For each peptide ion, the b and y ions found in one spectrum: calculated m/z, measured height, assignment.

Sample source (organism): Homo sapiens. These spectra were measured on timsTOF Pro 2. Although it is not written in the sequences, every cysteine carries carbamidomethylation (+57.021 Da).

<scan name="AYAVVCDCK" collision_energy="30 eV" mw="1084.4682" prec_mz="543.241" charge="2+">
<mz_values>307.143 582.201 681.269 780.338 851.375</mz_values>
<intensity_values>38 100 11 24 43</intensity_values>
<label>"y2" "y4" "y5" "y6" "y7"</label>
</scan>

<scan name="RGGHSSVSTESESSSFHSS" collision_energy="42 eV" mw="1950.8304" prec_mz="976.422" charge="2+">
<mz_values>330.141 408.210 564.241 582.274 681.343 738.305 954.380 998.465 1271.502 1622.704</mz_values>
<intensity_values>51 33 15 13 50 50 10 21 39 100</intensity_values>
<label>"y3" "b4" "y5" "b6" "b7" "y7" "y9" "b10" "y12" "b16"</label>
</scan>

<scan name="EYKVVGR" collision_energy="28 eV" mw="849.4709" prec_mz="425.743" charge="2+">
<mz_values>293.113 331.209 430.277 520.277 558.372 721.436</mz_values>
<intensity_values>4 47 100 19 11 23</intensity_values>
<label>"b2" "y3" "y4" "b4" "y5" "y6"</label>
</scan>

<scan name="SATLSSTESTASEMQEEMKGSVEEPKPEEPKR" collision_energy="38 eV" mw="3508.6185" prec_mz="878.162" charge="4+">
<mz_values>260.124 303.214 373.208 400.267 460.240 490.780 741.383 755.405 870.951 935.472 980.552 999.994 1064.023 1129.543 1194.064 1237.581 1238.638 1273.099 1323.623</mz_values>
<intensity_values>14 73 71 37 14 100 14 59 30 93 15 45 42 18 70 14 14 32 77</intensity_values>
<label>"b3" "y2" "b4" "y3" "b5" "y8^2" "y13^2" "y6" "y15^2" "y16^2" "y8" "y17^2" "y18^2" "y19^2" "y20^2" "y21^2" "y10" "y22^2" "y23^2"</label>
</scan>

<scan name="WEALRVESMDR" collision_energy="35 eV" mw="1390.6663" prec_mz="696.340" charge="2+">
<mz_values>290.146 316.129 387.166 421.186 500.250 508.218 656.352 736.329 884.462 1217.562</mz_values>
<intensity_values>12 26 53 54 28 100 59 46 49 10</intensity_values>
<label>"y2" "b2" "b3" "y3" "b4" "y4" "b5" "y6" "b7" "b10"</label>
</scan>

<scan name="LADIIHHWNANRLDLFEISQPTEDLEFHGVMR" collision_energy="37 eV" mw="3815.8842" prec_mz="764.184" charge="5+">
<mz_values>300.155 300.158 306.159 405.228 413.239 462.249 526.324 552.269 599.308 616.790 663.382 667.314 715.840 721.376 746.377 823.386 835.432 875.419 879.928 891.974 965.508 986.521 1030.029 1074.525 1086.571 1100.564 1103.530 1130.087 1171.601 1188.581 1232.573 1266.631 1285.644 1430.673 1558.732 1669.856</mz_values>
<intensity_values>61 42 38 58 43 72 71 72 53 28 53 95 58 71 10 26 46 12 26 100 62 13 73 23 45 12 48 35 11 41 10 49 10 10 22 11</intensity_values>
<label>"b3" "y5^2" "y2" "y3" "b4" "y4" "b5" "y9^2" "y5" "y10^2" "b6" "y11^2" "y12^2" "b12^2" "y6" "y14^2" "b14^2" "y7" "y15^2" "b15^2" "b16^2" "b8" "b17^2" "y18^2" "b18^2" "b9" "y9" "b19^2" "b10" "y20^2" "y10" "y21^2" "b11" "y12" "y13" "b14"</label>
</scan>

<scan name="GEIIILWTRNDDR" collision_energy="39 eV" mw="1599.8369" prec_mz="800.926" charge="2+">
<mz_values>300.155 413.239 526.324 639.408 1075.528 1301.696 1426.733</mz_values>
<intensity_values>100 54 48 95 54 32 18</intensity_values>
<label>"b3" "b4" "b5" "b6" "y8" "y10" "b12"</label>
</scan>

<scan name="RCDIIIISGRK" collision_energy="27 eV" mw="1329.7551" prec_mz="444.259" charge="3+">
<mz_values>303.214 317.139 360.235 432.166 447.267 486.271 545.250 560.352 658.334 673.436 771.418 884.502</mz_values>
<intensity_values>5 12 12 100 42 5 66 50 75 22 22 6</intensity_values>
<label>"y2" "b2" "y3" "b3" "y4" "b8^2" "b4" "y5" "b5" "y6" "b6" "b7"</label>
</scan>

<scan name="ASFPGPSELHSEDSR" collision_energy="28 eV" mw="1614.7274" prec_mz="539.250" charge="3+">
<mz_values>262.151 365.659 377.178 422.201 506.221 530.239 578.765 593.253 607.276 655.802 729.336 730.311 843.396 972.438 1059.470 1213.544 1310.597</mz_values>
<intensity_values>19 41 18 42 4 18 32 100 48 46 32 23 39 5 13 21 10</intensity_values>
<label>"y2" "y6^2" "y3" "y7^2" "y4" "y9^2" "y10^2" "y5" "y11^2" "y12^2" "y13^2" "y6" "y7" "y8" "y9" "y11" "y12"</label>
</scan>

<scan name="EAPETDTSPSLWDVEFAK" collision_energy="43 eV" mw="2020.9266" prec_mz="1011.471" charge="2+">
<mz_values>298.140 365.218 494.261 528.230 593.329 643.257 708.356 744.305 831.337 894.436 1094.552 1128.505 1191.604 1278.636 1314.585 1379.684 1429.612 1494.711 1528.680 1595.759 1657.723</mz_values>
<intensity_values>56 64 58 67 23 14 60 64 63 10 57 23 100 45 10 14 59 29 72 22 13</intensity_values>
<label>"b3" "y3" "y4" "b5" "y5" "b6" "y6" "b7" "b8" "y7" "y9" "b11" "y10" "y11" "b12" "y12" "b13" "y13" "b14" "y14" "b15"</label>
</scan>

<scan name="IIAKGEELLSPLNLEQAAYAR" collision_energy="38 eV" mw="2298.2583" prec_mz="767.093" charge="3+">
<mz_values>246.156 340.180 409.219 426.307 427.753 480.257 484.295 518.265 527.811 551.294 576.337 612.372 623.333 666.849 679.352 689.901 723.391 741.414 808.395 854.498 921.479 967.582 1035.522 1054.614 1093.594 1148.606 1151.667 1245.659 1264.751 1332.691 1378.794 1445.775</mz_values>
<intensity_values>29 90 55 87 33 67 77 55 12 100 60 63 72 60 63 23 56 67 66 28 64 53 50 66 13 12 53 52 28 51 40 36</intensity_values>
<label>"y2" "y6^2" "y3" "b4" "b8^2" "y4" "b9^2" "y9^2" "b10^2" "y5" "b11^2" "b6" "y11^2" "y12^2" "y6" "b13^2" "y13^2" "b7" "y7" "b8" "y8" "b9" "y9" "b10" "y20^2" "y10" "b11" "y11" "b12" "y12" "b13" "y13"</label>
</scan>

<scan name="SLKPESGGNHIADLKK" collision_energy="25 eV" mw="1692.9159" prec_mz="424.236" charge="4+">
<mz_values>275.208 388.292 426.271 503.319 526.796 555.314 570.312 574.356 683.360 687.440 824.499 995.563 1139.617</mz_values>
<intensity_values>25 7 13 17 13 15 35 26 100 23 19 13 7</intensity_values>
<label>"y2" "y3" "b4" "y4" "y10^2" "b5" "y11^2" "y5" "y13^2" "y6" "y7" "y9" "y11"</label>
</scan>

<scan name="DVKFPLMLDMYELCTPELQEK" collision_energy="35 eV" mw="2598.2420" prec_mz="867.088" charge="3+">
<mz_values>276.155 372.200 404.214 416.225 422.724 490.266 502.740 517.298 530.281 559.282 587.319 595.801 623.803 646.341 677.333 700.403 705.334 741.854 743.393 770.855 798.396 831.443 844.441 878.411 944.527 1004.472 1059.554 1117.556 1162.554 1190.595 1227.075 1246.598 1353.658 1409.662 1482.701 1595.785</mz_values>
<intensity_values>18 46 34 15 18 9 9 12 48 45 18 19 21 8 32 20 13 15 100 27 9 22 19 4 4 41 16 11 13 26 9 8 4 21 23 4</intensity_values>
<label>"y2" "y6^2" "y3" "b7^2" "y7^2" "b4" "y8^2" "y4" "b9^2" "y9^2" "b5" "b10^2" "y10^2" "y5" "b11^2" "b6" "y11^2" "b12^2" "y6" "y12^2" "b13^2" "b7" "y7" "b14^2" "b8" "y8" "b9" "y9" "b19^2" "b10" "b20^2" "y10" "b11" "y11" "b12" "b13"</label>
</scan>